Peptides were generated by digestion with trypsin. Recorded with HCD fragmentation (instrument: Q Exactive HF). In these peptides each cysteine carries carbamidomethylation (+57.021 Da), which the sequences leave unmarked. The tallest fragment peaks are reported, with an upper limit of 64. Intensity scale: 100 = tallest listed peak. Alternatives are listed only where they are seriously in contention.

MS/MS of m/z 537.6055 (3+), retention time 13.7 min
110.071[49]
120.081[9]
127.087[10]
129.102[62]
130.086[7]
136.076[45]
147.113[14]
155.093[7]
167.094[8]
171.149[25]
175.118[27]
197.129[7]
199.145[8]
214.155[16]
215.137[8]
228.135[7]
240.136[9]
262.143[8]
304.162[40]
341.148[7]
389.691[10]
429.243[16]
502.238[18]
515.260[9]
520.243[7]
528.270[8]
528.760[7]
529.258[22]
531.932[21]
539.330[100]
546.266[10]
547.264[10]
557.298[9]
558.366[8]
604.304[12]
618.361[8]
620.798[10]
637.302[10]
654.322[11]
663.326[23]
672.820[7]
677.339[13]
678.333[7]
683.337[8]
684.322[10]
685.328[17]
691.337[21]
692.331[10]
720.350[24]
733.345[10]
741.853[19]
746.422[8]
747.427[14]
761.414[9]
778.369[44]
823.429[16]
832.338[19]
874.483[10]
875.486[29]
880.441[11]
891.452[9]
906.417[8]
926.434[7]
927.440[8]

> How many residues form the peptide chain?
It contains 14 residues.

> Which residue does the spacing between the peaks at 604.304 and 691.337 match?
The peaks are 87.033 apart, matching serine (S) with residue mass 87.032.

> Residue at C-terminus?
It is arginine (R).

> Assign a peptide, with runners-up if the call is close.
KEIADYLSSGKDER (secure, 99%)

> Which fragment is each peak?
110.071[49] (n/a)
120.081[9] (n/a)
127.087[10] (n/a)
129.102[62] (n/a)
130.086[7] (n/a)
136.076[45] (Imm-Y)
147.113[14] (n/a)
155.093[7] (n/a)
167.094[8] (n/a)
171.149[25] (n/a)
175.118[27] (y1)
197.129[7] (n/a)
199.145[8] (n/a)
214.155[16] (n/a)
215.137[8] (n/a)
228.135[7] (n/a)
240.136[9] (b2-H2O)
262.143[8] (n/a)
304.162[40] (y2)
341.148[7] (n/a)
389.691[10] (y7++)
429.243[16] (n/a)
502.238[18] (n/a)
515.260[9] (n/a)
520.243[7] (n/a)
528.270[8] (n/a)
528.760[7] (n/a)
529.258[22] (n/a)
531.932[21] (precursor-NH3+++)
539.330[100] (n/a)
546.266[10] (n/a)
547.264[10] (n/a)
557.298[9] (b5)
558.366[8] (n/a)
604.304[12] (y5)
618.361[8] (n/a)
620.798[10] (y11++)
637.302[10] (n/a)
654.322[11] (b12++)
663.326[23] (n/a)
672.820[7] (n/a)
677.339[13] (y12++)
678.333[7] (n/a)
683.337[8] (n/a)
684.322[10] (n/a)
685.328[17] (n/a)
691.337[21] (y6)
692.331[10] (n/a)
720.350[24] (b6)
733.345[10] (y13-NH3++)
741.853[19] (y13++)
746.422[8] (n/a)
747.427[14] (n/a)
761.414[9] (n/a)
778.369[44] (y7)
823.429[16] (n/a)
832.338[19] (n/a)
874.483[10] (n/a)
875.486[29] (n/a)
880.441[11] (n/a)
891.452[9] (y8)
906.417[8] (n/a)
926.434[7] (n/a)
927.440[8] (n/a)

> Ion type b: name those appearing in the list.
b5, b6 and b12.

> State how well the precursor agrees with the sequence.
Computed m/z 537.6055, giving -0.1 ppm error.